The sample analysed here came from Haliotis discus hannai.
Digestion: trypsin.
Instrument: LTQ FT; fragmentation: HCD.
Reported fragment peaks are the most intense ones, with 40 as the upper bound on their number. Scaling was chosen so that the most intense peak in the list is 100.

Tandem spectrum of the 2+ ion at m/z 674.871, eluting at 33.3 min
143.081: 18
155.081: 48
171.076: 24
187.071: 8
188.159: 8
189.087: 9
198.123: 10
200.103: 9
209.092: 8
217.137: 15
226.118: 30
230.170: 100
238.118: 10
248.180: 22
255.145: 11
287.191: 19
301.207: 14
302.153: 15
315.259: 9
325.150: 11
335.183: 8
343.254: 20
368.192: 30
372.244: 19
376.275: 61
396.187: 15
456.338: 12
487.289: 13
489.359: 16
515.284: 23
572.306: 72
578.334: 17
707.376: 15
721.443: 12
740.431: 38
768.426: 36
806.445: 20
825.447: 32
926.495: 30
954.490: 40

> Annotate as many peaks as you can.
230.170 intact tag | 376.275 y(1) | 806.445 y(5) | 578.334 y(3) | 707.376 y(4) | 217.137 a(2) | 302.153 b(3)

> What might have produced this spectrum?
MLGAAVVESDK(+229.16)
Certainty: secure, 99%

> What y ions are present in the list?
y1, y3, y4 and y5.

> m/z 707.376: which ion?
m/z 707.376 is assigned as y(4), that is, the last 4 residues (ESDK), charge 1+.